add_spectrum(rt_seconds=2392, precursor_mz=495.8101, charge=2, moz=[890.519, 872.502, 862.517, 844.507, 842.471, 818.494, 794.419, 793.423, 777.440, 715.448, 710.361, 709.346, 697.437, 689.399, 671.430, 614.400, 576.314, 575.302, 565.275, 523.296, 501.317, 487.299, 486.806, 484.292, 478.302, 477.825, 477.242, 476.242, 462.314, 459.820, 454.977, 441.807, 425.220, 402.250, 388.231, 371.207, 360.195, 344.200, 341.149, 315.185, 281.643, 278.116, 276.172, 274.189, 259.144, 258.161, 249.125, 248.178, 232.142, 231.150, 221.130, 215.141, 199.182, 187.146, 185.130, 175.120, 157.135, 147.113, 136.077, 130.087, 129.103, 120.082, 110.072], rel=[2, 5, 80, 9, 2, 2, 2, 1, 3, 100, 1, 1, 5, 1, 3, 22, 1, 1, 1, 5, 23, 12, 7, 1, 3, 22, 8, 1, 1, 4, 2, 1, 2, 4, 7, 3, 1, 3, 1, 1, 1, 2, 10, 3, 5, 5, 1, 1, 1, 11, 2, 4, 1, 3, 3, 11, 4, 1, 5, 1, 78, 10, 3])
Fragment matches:
ion	m/z
y1	175.120
y2	274.189
y3	388.231
y4	501.317
y5	614.400
y6	715.448
y7	862.517
b2	276.172
y3-NH3	371.207
y4-NH3	484.292
y6-H2O	697.437
y7-H2O	844.507
b2-H2O	258.161
b2-NH3	259.144
b3-NH3	360.195
a2	248.178
precursor-H2O++	486.806
precursor-NH3++	487.299
internal TI-CO	187.146
internal TI	215.141
internal FT-CO	221.130
internal FT	249.125
imm(F)	120.082
Top candidate: KFTILNVR
Conf.: almost certain
Monoisotopic mass: 989.6022 Da
Precursor error: +3.5 ppm
Matched intensity: 62%
Backbone bonds with an ion: 7 of 7
Order not shown by the fragments: none

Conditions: Sample species: Homo sapiens. These are HCD spectra.